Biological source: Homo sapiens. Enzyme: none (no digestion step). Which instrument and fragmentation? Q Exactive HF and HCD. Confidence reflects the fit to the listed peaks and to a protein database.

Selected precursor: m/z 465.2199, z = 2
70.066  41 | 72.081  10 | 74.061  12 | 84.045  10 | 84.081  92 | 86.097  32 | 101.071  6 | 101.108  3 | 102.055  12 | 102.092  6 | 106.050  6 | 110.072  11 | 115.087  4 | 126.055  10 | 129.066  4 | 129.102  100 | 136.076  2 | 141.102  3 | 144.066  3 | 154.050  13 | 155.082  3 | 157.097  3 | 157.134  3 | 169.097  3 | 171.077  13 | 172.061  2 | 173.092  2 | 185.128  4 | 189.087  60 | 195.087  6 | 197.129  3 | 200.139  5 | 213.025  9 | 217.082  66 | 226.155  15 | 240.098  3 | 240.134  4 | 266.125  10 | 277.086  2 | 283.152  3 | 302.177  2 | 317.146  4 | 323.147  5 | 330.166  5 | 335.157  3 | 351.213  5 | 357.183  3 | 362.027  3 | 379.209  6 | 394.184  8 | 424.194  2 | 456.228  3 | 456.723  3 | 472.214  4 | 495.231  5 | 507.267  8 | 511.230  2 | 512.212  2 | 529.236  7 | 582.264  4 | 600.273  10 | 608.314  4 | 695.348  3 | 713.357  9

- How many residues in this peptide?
  The peptide has 9 residues.

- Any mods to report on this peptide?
  Modifications to report: none.

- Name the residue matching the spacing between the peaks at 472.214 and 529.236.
  The match is glycine (G): gap 57.022, residue mass 57.021.

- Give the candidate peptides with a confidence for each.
  - SELAGHQTS | high

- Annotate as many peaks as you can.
  106.050 -> y1, 335.157 -> y3, 472.214 -> y4, 529.236 -> y5, 600.273 -> y6, 713.357 -> y7, 357.183 -> y7^2, 217.082 -> b2, 330.166 -> b3, 317.146 -> y3-H2O, 511.230 -> y5-H2O, 512.212 -> y5-NH3, 582.264 -> y6-H2O, 695.348 -> y7-H2O, 189.087 -> a2, 266.125 -> int AGH, 323.147 -> int GHQ, 379.209 -> int LAGH, 394.184 -> int AGHQ, 424.194 -> int GHQT, 74.061 -> Imm-T, 84.045 -> Imm-E-H2O, 86.097 -> Imm-L/I, 101.071 -> Imm-Q, 102.055 -> Imm-E, 110.072 -> Imm-H

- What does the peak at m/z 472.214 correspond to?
  m/z 472.214 is y4: the last 4 residues (HQTS), charge 1+.

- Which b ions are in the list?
  b2 and b3.

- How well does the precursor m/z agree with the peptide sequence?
  The calculated m/z is 465.2198, so the error is +0.2 ppm.